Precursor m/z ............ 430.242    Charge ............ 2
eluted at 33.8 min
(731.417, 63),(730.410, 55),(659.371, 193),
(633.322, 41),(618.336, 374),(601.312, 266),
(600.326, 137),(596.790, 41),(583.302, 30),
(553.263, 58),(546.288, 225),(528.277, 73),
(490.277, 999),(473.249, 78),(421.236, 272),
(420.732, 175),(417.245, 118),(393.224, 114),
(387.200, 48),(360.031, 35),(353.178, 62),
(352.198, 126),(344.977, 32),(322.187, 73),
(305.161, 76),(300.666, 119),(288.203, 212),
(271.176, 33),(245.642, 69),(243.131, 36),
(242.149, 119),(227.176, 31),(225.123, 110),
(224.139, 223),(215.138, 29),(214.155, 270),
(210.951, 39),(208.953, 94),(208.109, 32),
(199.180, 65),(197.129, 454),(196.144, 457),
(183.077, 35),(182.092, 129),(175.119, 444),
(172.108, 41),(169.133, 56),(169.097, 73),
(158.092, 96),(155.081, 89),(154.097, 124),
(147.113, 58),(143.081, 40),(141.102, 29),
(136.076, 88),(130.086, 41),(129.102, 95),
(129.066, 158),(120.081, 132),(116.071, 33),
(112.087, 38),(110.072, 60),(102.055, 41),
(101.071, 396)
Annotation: {"y1+": 175.119, "y2+": 322.187, "y3+": 393.224, "y4+": 490.277, "y4++": 245.642, "y5+": 618.336, "y6+": 731.417, "b2+": 242.149, "y1-NH3+": 158.092, "y2-NH3+": 305.161, "y4-NH3+": 473.249, "y5-NH3+": 601.312, "b2-H2O+": 224.139, "b2-NH3+": 225.123, "b3-H2O+": 352.198, "b3-NH3+": 353.178, "a1+": 101.071, "a2+": 214.155, "precursor-H2O++": 421.236, "PA-CO internal": 141.102, "PA internal": 169.097, "imm R-NH3": 112.087, "imm F": 120.081}
Candidate sequences:
- QIQPAFR | secure
Modified residues: none
Chemical formula: C39H62N12O10
Theoretical neutral mass: 858.4712 Da
Backbone bonds with an ion: 6 of 6
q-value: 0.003
Observed mass: 858.469 Da
Cleavage: one end was not made by the enzyme
Residues the ladder does not order: none

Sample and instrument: Sample organism: Drosophila melanogaster. The enzyme used for digestion was trypsin. Instrument: Q Exactive; fragmentation: HCD.